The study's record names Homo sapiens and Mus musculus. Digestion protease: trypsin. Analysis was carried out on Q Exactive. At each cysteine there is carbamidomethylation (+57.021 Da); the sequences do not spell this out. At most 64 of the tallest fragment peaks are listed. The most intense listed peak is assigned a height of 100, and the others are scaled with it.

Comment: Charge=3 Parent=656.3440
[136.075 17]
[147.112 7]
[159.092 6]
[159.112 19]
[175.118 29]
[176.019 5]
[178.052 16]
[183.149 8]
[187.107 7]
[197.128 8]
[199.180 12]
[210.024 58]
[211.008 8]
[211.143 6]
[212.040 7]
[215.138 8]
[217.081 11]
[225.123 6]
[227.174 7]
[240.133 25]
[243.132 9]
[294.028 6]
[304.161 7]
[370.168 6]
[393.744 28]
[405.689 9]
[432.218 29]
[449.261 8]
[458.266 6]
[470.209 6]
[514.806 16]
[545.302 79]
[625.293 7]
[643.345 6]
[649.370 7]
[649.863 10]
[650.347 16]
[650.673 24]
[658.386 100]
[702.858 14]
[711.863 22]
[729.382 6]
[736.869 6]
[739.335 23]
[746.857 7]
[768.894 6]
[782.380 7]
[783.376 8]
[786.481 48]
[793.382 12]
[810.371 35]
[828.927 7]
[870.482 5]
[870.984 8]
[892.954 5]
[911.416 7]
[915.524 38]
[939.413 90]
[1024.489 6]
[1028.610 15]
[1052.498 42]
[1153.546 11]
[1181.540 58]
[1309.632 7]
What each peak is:
m/z 658.386: y5
m/z 939.413: b8
m/z 545.302: y4
m/z 1181.540: b10
m/z 786.481: y6
m/z 1052.498: b9
m/z 915.524: y7
m/z 810.371: b7
m/z 175.118: y1
m/z 432.218: y3
m/z 393.744: y6(2+)
m/z 650.673: precursor-17(3+)
m/z 739.335: b6
m/z 711.863: b12(2+)
m/z 514.806: y8(2+)
m/z 1028.610: y8
m/z 702.858: b12-18(2+)
m/z 199.180: internal LI-28
m/z 1153.546: a10
m/z 243.132: internal LE
m/z 405.689: b7(2+)
m/z 197.128: a2
m/z 449.261: y7-18(2+)
m/z 215.138: internal LE-28
m/z 911.416: a8
m/z 625.293: b5
m/z 1309.632: b11
m/z 227.174: internal LI
m/z 304.161: y2
m/z 782.380: a7
m/z 225.123: b2
m/z 458.266: y7(2+)
m/z 729.382: y12(2+)
m/z 370.168: b6(2+)
m/z 470.209: b8(2+)
Candidate sequences:
- [Gln->pyro-Glu]-QLERDNAELEKLIQER (high, 99%)
PTMs: cyclisation to pyroglutamate on the N-terminus; Molecular formula: C83H139N25O30; Backbone bonds with an ion: 13 of 15; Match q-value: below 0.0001; Source protein: Keratin, type I cuticular Ha4 (KRT34, O76011); Protein's organism: Homo sapiens; Measured neutral mass: 1966.010 Da